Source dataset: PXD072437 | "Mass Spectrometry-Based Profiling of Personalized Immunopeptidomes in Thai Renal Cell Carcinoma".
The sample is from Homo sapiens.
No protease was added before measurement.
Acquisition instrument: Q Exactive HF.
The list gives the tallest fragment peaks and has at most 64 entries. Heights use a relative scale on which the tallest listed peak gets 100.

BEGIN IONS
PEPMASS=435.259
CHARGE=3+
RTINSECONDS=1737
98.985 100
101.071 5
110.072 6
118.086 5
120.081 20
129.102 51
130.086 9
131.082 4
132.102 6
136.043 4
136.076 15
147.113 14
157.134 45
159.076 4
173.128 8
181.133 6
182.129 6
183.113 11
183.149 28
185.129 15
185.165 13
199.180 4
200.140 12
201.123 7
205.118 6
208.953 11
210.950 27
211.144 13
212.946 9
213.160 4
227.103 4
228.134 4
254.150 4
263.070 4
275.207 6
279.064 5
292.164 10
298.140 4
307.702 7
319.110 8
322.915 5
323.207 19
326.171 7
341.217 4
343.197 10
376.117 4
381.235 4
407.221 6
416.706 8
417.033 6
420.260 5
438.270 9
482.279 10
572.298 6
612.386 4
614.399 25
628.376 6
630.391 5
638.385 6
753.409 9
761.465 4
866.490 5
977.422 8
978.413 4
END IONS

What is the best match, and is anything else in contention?
QVLPLDSIYKK
Match probability: 99%
Alternatives: none

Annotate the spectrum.
101.071 → a_1
129.102 → y_1-H2O
130.086 → y_1-NH3
136.076 → imm(Y)
147.113 → y_1
200.140 → a_2
228.134 → b_2
275.207 → y_2
323.207 → b_3-H2O
341.217 → b_3
420.260 → b_4-H2O
438.270 → b_4
482.279 → y_8 2+
638.385 → y_5
753.409 → b_7
866.490 → b_8

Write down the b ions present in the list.
b2, b3, b4, b7 and b8.

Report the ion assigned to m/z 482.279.
m/z 482.279 is labelled y_8 2+, which refers to the last 8 residues (PLDSIYKK), charge 2+.